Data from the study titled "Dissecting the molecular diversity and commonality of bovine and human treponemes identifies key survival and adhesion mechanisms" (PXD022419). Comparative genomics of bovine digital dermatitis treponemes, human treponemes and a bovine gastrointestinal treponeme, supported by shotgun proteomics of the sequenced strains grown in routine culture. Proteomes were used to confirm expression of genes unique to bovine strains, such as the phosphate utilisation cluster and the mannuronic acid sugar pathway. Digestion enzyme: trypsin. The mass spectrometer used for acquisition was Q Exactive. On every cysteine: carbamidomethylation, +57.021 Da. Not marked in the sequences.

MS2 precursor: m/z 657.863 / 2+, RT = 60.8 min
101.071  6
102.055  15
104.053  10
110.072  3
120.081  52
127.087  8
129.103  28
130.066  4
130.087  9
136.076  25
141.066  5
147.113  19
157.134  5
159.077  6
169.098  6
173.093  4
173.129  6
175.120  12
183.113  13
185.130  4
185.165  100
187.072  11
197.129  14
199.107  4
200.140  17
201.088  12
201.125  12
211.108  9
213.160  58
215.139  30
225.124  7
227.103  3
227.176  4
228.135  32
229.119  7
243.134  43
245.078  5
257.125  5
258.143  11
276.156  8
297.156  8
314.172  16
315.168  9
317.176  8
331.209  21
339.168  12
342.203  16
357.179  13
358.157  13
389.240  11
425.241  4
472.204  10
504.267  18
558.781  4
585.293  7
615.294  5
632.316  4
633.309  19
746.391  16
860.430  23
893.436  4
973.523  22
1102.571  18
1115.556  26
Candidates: {"VLEINLEDLEK": "99%"}
Modifications: none
Elemental formula: C58H99N13O21
Calculated mass: 1313.7078 Da
Intensity explained: 46%
Order taken from the database: V1-L2
Peak annotations: 185.165 [a2]; 213.160 [b2]; 129.103 [y1-H2O]; 860.430 [y7]; 973.523 [y8]; 147.113 [y1]; 633.309 [y5]; 504.267 [y4]; 1102.571 [y9]; 746.391 [y6]; 342.203 [b3]; 102.055 [imm(E)]; 357.179 [int EIN]; 339.168 [int EIN-H2O]; 258.143 [y2-H2O]; 389.240 [y3]; 472.204 [int NLED]; 130.087 [y1-NH3]; 276.156 [y2]; 615.294 [y5-H2O]
Probably co-isolated: LNSLLEALPEEKWDGVR, 3+, precursor 657.02. Ions: 175.120 [y1]; 228.135 [b2]; 315.168 [b3]; 331.209 [y3]; 632.316 [y5]; 1115.556 [y9]